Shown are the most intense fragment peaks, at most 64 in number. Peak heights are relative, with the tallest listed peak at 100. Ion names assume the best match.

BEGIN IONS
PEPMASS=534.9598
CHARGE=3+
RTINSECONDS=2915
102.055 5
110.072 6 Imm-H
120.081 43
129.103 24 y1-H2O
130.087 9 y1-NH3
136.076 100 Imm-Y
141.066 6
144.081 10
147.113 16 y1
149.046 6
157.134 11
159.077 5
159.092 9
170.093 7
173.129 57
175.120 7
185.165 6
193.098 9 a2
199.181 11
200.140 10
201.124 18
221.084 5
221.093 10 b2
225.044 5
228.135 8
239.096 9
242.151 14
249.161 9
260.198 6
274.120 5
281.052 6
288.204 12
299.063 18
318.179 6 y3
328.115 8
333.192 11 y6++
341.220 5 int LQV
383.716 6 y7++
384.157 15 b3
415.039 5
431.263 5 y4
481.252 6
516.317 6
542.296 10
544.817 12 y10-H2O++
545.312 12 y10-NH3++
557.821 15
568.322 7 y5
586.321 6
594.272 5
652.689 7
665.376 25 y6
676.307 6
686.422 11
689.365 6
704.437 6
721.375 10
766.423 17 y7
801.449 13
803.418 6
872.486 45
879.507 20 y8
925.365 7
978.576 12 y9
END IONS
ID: YGYLQVITPHIGNK
Assignment confidence: near certain
Other possibilities: none
Mods: none; Calculated monoisotopic mass: 1601.8566 Da; Mass error: +0.6 ppm; Cleavages seen: 10 of 13; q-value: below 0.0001; Observed mass: 1601.858 Da; Residues the ladder does not order: Y1-G2, L4-Q5, G12-N13

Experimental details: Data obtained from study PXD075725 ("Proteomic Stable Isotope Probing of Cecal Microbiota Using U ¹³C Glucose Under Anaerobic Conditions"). Conditions of this sample: organism: mouse cecal microbiota; treatment: 100% U-13C glucose labelling; medium: deoxygenated M9 medium with 0.3 g/L sodium thioglycolate; setting: anaerobic incubation. Digestion protease: trypsin. Measured on Orbitrap Fusion Lumos (HCD).